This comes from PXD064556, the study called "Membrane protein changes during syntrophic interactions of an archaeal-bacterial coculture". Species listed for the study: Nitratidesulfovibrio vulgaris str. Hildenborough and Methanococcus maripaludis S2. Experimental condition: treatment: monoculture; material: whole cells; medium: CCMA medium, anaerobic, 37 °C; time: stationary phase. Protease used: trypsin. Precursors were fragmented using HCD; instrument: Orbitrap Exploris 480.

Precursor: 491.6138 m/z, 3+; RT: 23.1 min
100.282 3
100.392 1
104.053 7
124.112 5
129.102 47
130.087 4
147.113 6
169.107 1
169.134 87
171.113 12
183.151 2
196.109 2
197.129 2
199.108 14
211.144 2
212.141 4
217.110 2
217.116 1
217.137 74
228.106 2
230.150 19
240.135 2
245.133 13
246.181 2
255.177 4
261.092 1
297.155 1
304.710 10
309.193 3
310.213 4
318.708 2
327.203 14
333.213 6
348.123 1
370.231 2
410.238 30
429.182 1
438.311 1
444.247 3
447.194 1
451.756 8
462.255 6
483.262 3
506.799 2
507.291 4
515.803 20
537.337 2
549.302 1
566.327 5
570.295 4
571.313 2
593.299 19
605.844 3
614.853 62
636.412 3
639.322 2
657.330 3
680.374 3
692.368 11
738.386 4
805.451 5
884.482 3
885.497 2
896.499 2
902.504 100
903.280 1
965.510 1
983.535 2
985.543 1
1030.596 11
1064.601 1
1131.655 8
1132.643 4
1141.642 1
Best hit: LMPTKPLVMESVK (near certain, 99%)
Molecular formula: C66H117N15O18S2
Mass error: +3.6 ppm
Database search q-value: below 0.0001
Observed mass: 1471.820 Da
Fragment assignments: 104.05 is M immonium, 129.10 is y1-H2O, 130.09 is y1-NH3, 147.11 is y1, 171.11 is PT-CO internal, 183.15 is PL-CO internal, 199.11 is PT internal, 211.14 is PL internal, 212.14 is TK-H2O internal, 217.14 is a2, 230.15 is TK internal, 245.13 is b2, 246.18 is y2, 261.09 is ME internal, 297.16 is y5(2+), 309.19 is PTK-H2O internal, 310.21 is PLV internal, 327.20 is PTK internal, 333.21 is y3, 348.12 is MES internal, 410.24 is y11(3+), 438.31 is KPLV internal, 444.25 is y4-H2O, 447.19 is VMES internal, 451.76 is y8(2+), 462.26 is y4, 506.80 is y9-H2O(2+), 507.29 is y9-NH3(2+), 515.80 is y9(2+), 537.34 is PTKPL internal, 566.33 is y10(2+), 570.30 is PLVME internal, 593.30 is y5, 605.84 is y11-H2O(2+), 614.85 is y11(2+), 636.41 is PTKPLV internal, 657.33 is PLVMES internal, 680.37 is y12(2+), 692.37 is y6, 805.45 is y7, 902.50 is y8, 1030.60 is y9, 1131.66 is y10